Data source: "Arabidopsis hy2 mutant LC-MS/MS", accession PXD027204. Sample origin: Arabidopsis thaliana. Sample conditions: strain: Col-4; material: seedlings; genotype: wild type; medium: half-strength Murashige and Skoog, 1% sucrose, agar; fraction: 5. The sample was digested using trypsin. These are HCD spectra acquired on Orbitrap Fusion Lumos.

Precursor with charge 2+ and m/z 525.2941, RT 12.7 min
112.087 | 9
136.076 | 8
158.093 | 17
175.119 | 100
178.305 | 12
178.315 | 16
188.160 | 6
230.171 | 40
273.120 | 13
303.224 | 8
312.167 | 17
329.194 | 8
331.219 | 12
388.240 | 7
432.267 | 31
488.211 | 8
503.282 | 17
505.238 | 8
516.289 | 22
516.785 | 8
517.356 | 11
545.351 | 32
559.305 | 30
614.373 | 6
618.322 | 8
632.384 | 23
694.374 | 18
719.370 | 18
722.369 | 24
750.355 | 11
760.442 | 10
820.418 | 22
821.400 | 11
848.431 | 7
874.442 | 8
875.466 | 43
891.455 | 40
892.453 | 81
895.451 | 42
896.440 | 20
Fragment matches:
| m/z | ion |
|---|---|
| 175.119 | y1 |
| 505.238 | y4 |
| 618.322 | y5 |
| 719.370 | y6 |
| 331.219 | b1 |
| 432.267 | b2 |
| 545.351 | b3 |
| 632.384 | b4 |
| 760.442 | b5 |
| 875.466 | b6 |
| 158.093 | y1-NH3 |
| 273.120 | y2-NH3 |
| 488.211 | y4-NH3 |
| 614.373 | b4-H2O |
| 303.224 | a1 |
| 517.356 | a3 |
| 516.289 | precursor-H2O++ |
| 516.785 | precursor-NH3++ |
| 112.087 | imm R-NH3 |
| 230.171 | intact tag |
Top hit: (tmt)-TTISQDR
Match probability: 99%
Not ruled out: none found
Mods: a TMT 6/10/11-plex tag on the N-terminus | Chemical formula: C40[13C]4H77N12[15N]O16 | Calculated monoisotopic mass: 1048.5716 Da | Share of listed intensity explained: 51% | Cleavages seen: 6 of 6 | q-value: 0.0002 | From protein: Acetyl-coenzyme A carboxylase carboxyl transferase subunit beta, chloroplastic (accD, P56765) | Taxon: Arabidopsis thaliana | Neutral mass: 1048.574 Da | Residues whose order the peaks leave open: none
Another precursor seems to contribute: (tmt)-ASGNYPGR, charge 2, m/z 525.78; its peaks: y3 329.194, b2 388.240, b4 559.305, b5 722.369, y7 750.355